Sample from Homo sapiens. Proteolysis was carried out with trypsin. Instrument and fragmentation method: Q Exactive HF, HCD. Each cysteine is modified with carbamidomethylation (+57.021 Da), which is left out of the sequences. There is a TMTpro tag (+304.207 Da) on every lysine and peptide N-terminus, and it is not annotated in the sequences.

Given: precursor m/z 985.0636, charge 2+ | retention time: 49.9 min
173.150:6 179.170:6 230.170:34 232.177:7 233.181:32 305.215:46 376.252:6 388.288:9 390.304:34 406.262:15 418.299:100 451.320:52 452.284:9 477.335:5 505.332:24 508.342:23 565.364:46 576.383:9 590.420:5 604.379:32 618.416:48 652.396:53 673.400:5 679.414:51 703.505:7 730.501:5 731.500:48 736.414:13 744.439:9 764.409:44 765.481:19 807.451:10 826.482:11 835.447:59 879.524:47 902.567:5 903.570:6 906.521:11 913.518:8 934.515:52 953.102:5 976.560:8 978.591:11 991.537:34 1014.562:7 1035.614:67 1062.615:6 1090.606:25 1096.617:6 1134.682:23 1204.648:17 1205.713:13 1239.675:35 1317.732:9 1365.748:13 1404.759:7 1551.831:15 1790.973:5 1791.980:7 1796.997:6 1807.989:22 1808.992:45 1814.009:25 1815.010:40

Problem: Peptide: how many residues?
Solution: The peptide is 13 residues long.

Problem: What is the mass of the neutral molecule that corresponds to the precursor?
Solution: Result 1968.113 Da; calc: (m/z − 1.00728) × 2.

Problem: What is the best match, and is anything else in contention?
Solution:
1. LWCAVGVNLSGGK, probability 99%

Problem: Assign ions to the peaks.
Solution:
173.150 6 n/a
179.170 6 n/a
230.170 34 n/a
232.177 7 n/a
233.181 32 n/a
305.215 46 intact tag
376.252 6 n/a
388.288 9 n/a
390.304 34 a1
406.262 15 n/a
418.299 100 b1
451.320 52 y1
452.284 9 n/a
477.335 5 n/a
505.332 24 n/a
508.342 23 y2
565.364 46 y3
576.383 9 a2
590.420 5 n/a
604.379 32 b2
618.416 48 n/a
652.396 53 y4
673.400 5 n/a
679.414 51 n/a
703.505 7 n/a
730.501 5 n/a
731.500 48 n/a
736.414 13 a3
744.439 9 n/a
764.409 44 b3
765.481 19 y5
807.451 10 a4
826.482 11 n/a
835.447 59 b4
879.524 47 y6
902.567 5 n/a
903.570 6 n/a
906.521 11 a5
913.518 8 n/a
934.515 52 b5
953.102 5 n/a
976.560 8 parent-17^2
978.591 11 y7
991.537 34 b6
1014.562 7 n/a
1035.614 67 y8
1062.615 6 a7
1090.606 25 b7
1096.617 6 n/a
1134.682 23 y9
1204.648 17 b8
1205.713 13 y10
1239.675 35 n/a
1317.732 9 b9
1365.748 13 y11
1404.759 7 b10
1551.831 15 y12
1790.973 5 n/a
1791.980 7 n/a
1796.997 6 n/a
1807.989 22 n/a
1808.992 45 n/a
1814.009 25 n/a
1815.010 40 n/a